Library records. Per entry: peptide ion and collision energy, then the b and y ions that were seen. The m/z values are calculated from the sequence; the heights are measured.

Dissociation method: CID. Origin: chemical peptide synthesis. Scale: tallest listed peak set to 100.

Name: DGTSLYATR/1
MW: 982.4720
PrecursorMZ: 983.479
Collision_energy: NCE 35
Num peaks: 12
276.167 1 y2
347.204 1 y3
361.135 1 b4
474.219 1 b5
510.267 1 y4
623.351 1 y5
637.283 1 b6
708.320 1 b7
710.383 1 y6
809.368 1 b8
811.431 1 y7
868.452 100 y8

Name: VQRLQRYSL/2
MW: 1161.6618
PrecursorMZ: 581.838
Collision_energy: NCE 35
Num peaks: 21
219.134 14 y2
228.134 17 b2
249.163 2 b4^2+
313.193 2 b5^2+
333.682 3 y5^2+
384.235 34 b3
391.243 100 b6^2+
468.275 27 y7^2+
472.775 36 b7^2+
497.319 15 b4
516.291 83 b8^2+
532.304 19 y8^2+
538.298 35 y4
625.378 34 b5
666.357 45 y5
779.441 84 y6
781.479 4 b6
935.542 3 y7
944.542 1 b7
1031.574 1 b8
1063.601 1 y8

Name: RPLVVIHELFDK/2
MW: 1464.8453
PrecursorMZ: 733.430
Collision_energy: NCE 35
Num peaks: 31
254.161 2 b2
262.140 9 y2
339.737 1 b6^2+
367.245 1 b3
394.701 3 y6^2+
408.266 17 b7^2+
409.208 19 y3
451.243 1 y7^2+
466.314 5 b4
472.787 75 b8^2+
522.292 27 y4
529.329 60 b9^2+
550.311 1 y9^2+
565.382 11 b5
602.864 29 b10^2+
606.853 1 y10^2+
651.335 29 y5
655.379 2 y11^2+
660.377 100 b11^2+
678.466 35 b6
788.394 14 y6
815.525 32 b7
901.478 8 y7
944.568 43 b8
1000.546 4 y8
1057.652 33 b9
1099.615 1 y9
1204.720 21 b10
1212.699 3 y10
1309.751 14 y11
1319.747 12 b11

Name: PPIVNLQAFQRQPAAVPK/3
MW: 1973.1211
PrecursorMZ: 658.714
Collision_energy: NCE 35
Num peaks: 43
195.113 1 b2
207.639 1 y4^2+
243.158 1 y5^2+
244.166 17 y2
291.684 1 y6^2+
308.197 3 b3
343.234 1 y3
407.265 3 b4
414.271 1 y4
433.764 1 y8^2+
485.308 1 y5
521.308 3 b5
571.327 1 y10^2+
582.361 2 y6
606.846 2 y11^2+
632.862 4 b11^2+
634.392 3 b6
670.875 2 y12^2+
696.891 12 b12^2+
710.420 1 y7
727.417 4 y13^2+
745.417 2 b13^2+
762.451 2 b7
780.936 5 b14^2+
784.439 11 y14^2+
816.454 56 b15^2+
833.973 14 y15^2+
865.989 100 b16^2+
866.521 100 y8
890.515 12 y16^2+
914.515 1 b17^2+
939.041 25 y17^2+
980.556 1 b9
994.579 1 y9
1108.615 1 b10
1141.648 1 y10
1212.685 1 y11
1264.716 1 b11
1340.743 1 y12
1392.775 2 b12
1560.865 1 b14
1567.870 1 y14
1631.902 1 b15

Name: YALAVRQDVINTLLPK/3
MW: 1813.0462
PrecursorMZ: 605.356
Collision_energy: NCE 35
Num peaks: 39
235.108 13 b2
244.166 6 y2
286.194 1 y5^2+
337.703 1 b6^2+
343.216 1 y6^2+
348.192 4 b3
357.250 4 y3
399.758 3 y7^2+
401.732 1 b7^2+
419.229 4 b4
449.292 1 y8^2+
459.246 6 b8^2+
470.334 5 y4
506.806 1 y9^2+
508.780 21 b9^2+
518.297 3 b5
565.322 10 b10^2+
571.381 4 y5
622.343 2 b11^2+
648.885 10 y11^2+
672.867 4 b12^2+
674.398 1 b6
685.424 18 y6
698.420 27 y12^2+
729.409 7 b13^2+
733.938 38 y13^2+
785.951 11 b14^2+
790.480 100 y14^2+
798.508 19 y7
802.457 1 b7
825.999 5 y15^2+
834.478 1 b15^2+
897.577 2 y8
917.484 3 b8
1012.604 1 y9
1016.552 6 b9
1129.636 1 b10
1140.662 1 y10
1344.727 1 b12

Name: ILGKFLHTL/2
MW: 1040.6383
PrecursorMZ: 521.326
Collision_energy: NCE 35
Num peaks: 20
227.175 11 b2
233.150 6 y2
242.150 1 y4^2+
280.184 1 b5^2+
284.197 1 b3
370.208 12 y3
405.255 5 b7^2+
408.242 13 y7^2+
412.292 7 b4
455.779 100 b8^2+
464.784 97 y8^2+
483.293 6 y4
559.360 4 b5
630.361 6 y5
672.444 7 b6
758.456 2 y6
809.503 11 b7
815.477 35 y7
910.551 8 b8
928.561 3 y8

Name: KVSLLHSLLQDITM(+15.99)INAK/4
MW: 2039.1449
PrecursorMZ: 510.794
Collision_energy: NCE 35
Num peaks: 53
147.113 1 y1
218.150 1 y2
223.142 1 y4^2+
228.171 1 b2
271.189 1 b5^2+
293.520 1 b8^3+
296.660 2 y5^2+
315.203 1 b3
331.215 1 b9^3+
332.193 3 y3
339.719 2 b6^2+
347.184 23 y6^2+
373.901 2 b10^3+
383.235 1 b7^2+
403.726 3 y7^2+
412.243 9 b11^3+
428.287 1 b4
439.777 2 b8^2+
445.277 7 y4
449.938 21 b12^3+
461.239 2 y8^2+
483.621 32 b13^3+
496.319 11 b9^2+
500.601 2 y13^3+
525.268 1 y9^2+
532.632 1 b14^3+
538.296 1 y14^3+
541.371 1 b5
560.348 11 b10^2+
570.327 2 b15^3+
581.810 1 y10^2+
592.312 14 y5
605.001 1 y16^3+
608.341 2 b16^3+
617.861 100 b11^2+
632.020 10 b17^3+
638.024 2 y17^3+
638.352 2 y11^2+
674.403 30 b12^2+
678.430 1 b6
681.869 1 y12^2+
693.360 51 y6
724.927 2 b13^2+
750.398 1 y13^2+
765.462 1 b7
798.445 4 b14^2+
806.444 1 y7
854.987 1 b15^2+
863.482 1 y15^2+
878.546 1 b8
921.471 1 y8
991.630 1 b9
1049.530 1 y9

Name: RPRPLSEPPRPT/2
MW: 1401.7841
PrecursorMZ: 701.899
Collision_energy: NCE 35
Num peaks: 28
217.118 1 y2
254.161 8 b2
354.219 1 b6^2+
373.219 1 y3
392.203 1 y7^2+
410.262 3 b3
467.267 1 b8^2+
470.272 1 y4
497.272 1 y9^2+
507.315 1 b4
515.793 2 b9^2+
567.325 100 y5
575.322 8 y10^2+
593.844 38 b10^2+
620.399 2 b5
623.849 33 y11^2+
642.370 6 b11^2+
696.367 1 y6
707.431 8 b6
783.400 1 y7
836.474 51 b7
896.484 1 y8
933.526 1 b8
993.536 15 y9
1030.579 1 b9
1149.637 9 y10
1186.680 1 b10
1246.690 5 y11

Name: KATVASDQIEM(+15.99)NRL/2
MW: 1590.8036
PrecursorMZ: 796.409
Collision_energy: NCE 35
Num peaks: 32
288.203 3 y2
301.187 4 b3
337.179 3 b7^2+
400.255 13 b4
401.209 3 b8^2+
402.246 11 y3
460.237 1 y7^2+
471.293 17 b5
522.272 2 b10^2+
549.281 32 y4
558.325 9 b6
561.266 1 y9^2+
596.785 5 y10^2+
646.319 2 y11^2+
673.352 70 b7
678.324 62 y5
696.843 3 y12^2+
730.862 33 b13^2+
732.362 25 y13^2+
791.408 1 y6
801.410 4 b8
914.494 32 b9
919.467 80 y7
1034.494 40 y8
1043.537 28 b10
1121.526 100 y9
1190.572 6 b11
1192.563 100 y10
1291.631 23 y11
1304.615 3 b12
1392.679 26 y12
1463.716 21 y13

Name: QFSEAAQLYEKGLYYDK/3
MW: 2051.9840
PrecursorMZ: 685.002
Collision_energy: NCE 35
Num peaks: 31
262.140 2 y2
276.134 5 b2
294.637 1 y4^2+
363.166 1 b3
425.203 7 y3
443.737 14 y7^2+
492.209 1 b4
508.258 10 y8^2+
588.266 20 y4
589.790 18 y9^2+
634.283 1 b6
646.332 21 y10^2+
676.828 4 b12^2+
701.350 7 y5
710.361 35 y11^2+
745.880 95 y12^2+
758.372 21 y6
762.342 1 b7
781.398 100 y13^2+
814.901 2 b14^2+
845.920 23 y14^2+
875.426 1 b8
886.467 4 y7
889.436 88 y15^2+
896.433 1 b15^2+
962.970 5 y16^2+
1015.509 2 y8
1038.489 1 b9
1167.532 1 b10
1178.573 4 y9
1291.657 1 y10